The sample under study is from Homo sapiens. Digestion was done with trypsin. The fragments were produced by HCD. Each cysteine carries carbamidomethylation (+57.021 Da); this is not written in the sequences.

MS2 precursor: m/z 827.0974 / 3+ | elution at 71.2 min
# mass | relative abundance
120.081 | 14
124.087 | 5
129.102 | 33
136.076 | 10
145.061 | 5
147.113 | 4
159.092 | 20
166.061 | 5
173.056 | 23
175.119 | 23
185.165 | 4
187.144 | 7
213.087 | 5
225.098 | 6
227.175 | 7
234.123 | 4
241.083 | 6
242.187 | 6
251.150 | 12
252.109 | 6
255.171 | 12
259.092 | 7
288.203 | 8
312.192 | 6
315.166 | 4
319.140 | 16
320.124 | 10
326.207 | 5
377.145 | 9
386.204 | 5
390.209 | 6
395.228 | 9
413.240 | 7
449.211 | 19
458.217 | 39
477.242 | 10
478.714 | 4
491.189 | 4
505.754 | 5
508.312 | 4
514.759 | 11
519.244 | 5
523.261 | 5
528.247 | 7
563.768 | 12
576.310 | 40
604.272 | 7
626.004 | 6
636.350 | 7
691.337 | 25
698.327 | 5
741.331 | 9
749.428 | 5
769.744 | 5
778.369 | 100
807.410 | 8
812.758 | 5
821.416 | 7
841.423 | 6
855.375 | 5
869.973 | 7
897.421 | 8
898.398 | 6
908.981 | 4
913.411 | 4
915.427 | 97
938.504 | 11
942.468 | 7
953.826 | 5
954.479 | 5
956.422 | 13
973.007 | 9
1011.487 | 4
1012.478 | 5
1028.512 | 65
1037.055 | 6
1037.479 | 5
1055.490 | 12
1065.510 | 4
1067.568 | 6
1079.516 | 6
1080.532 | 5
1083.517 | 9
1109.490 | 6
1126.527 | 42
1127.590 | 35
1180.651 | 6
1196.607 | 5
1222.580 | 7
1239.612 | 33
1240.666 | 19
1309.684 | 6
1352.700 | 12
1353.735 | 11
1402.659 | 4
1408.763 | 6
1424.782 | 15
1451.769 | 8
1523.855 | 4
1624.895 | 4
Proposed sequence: (+43.01)-EFGNLHNTVALLVLHSDVSSQR
Assignment confidence: 0.99
Modifications: carbamylation on the N-terminus; Formula: C107H171N33O35; Share of listed intensity explained: 73%; Taxon: Homo sapiens; Neutral mass: 2478.270 Da; Order not fixed by the main ion series: S20-Q21
Peak annotations:
y(7) 778.369
y(8) 915.427
y(9) 1028.512
b(10) 1126.527
y(5) 576.310
y(8) 2+ 458.217
y(10) 1127.590
b(11) 1239.612
y(6) 691.337
y(1) 175.119
b(1) 173.056
y(11) 1240.666
y(8)-H2O 2+ 449.211
int. FGN 319.140
y(13) 1424.782
immonium F 120.081
b(8) 956.422
b(10) 2+ 563.768
int. LH 251.150
b(12) 1352.700
b(9) 1055.490
y(17) 2+ 938.504
y(9) 2+ 514.759
y(4) 477.242
b(2) 320.124
b(3) 377.145
b(6) 741.331
y(8)-H2O 897.421
b(13) 1451.769
int. LL 227.175
b(9) 2+ 528.247
b(11)-NH3 1222.580
b(5) 604.272
precursor-NH3 3+ 821.416
y(16) 2+ 869.973
y(8)-NH3 898.398
int. HN 252.109
y(3) 390.209
int. HS 225.098
b(7) 855.375
y(9)-H2O 2+ 505.754
b(9)-H2O 1037.479
a(1) 145.061
int. NTVA 386.204
b(9)-H2O 2+ 519.244
b(20)-NH3 2+ 1080.532
y(21) 3+ 769.744
b(8) 2+ 478.714
int. NTV 315.166
y(14) 1523.855
y(15) 1624.895
y(9)-NH3 1011.487
b(4) 491.189